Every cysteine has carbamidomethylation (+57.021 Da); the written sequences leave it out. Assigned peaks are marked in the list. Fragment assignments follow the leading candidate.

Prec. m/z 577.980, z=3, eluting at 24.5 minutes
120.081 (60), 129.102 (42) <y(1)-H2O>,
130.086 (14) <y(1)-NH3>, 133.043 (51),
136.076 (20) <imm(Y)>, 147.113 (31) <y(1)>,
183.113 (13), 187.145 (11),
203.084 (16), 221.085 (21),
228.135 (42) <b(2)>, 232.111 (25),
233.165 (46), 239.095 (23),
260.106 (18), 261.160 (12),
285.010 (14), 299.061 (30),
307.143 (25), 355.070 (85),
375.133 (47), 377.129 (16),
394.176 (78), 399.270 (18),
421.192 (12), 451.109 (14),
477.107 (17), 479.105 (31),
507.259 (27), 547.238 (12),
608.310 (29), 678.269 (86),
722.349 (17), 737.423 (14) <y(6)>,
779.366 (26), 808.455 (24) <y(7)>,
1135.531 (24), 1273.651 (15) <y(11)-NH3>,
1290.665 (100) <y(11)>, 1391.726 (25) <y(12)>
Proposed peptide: LNLTPEQQAYLDAKK
Estimated probability: 0.90
Molecular formula: C77H126N20O25; Matched intensity: 27%; Cleavages seen: 6 of 14; Termini: one end was not made by the enzyme; Order taken from the database: L1-N2, P5-Q8, Y10-K14

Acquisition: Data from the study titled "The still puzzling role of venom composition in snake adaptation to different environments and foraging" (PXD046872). Pooled venom per species (30 µg) reduced, alkylated, FASP trypsin digestion, StageTip C18 desalting; 100 ng injected in triplicate on PepMap Neo C18 nanoLC, Orbitrap Exploris 480, positive DDA top-20 HCD. Sample conditions: material: venom (pooled per species); extract: in-solution tryptic digest (FASP); setting: wild-caught, Amazon rainforest. The proteins were cleaved with trypsin. The instrument in this experiment was Orbitrap Exploris 480.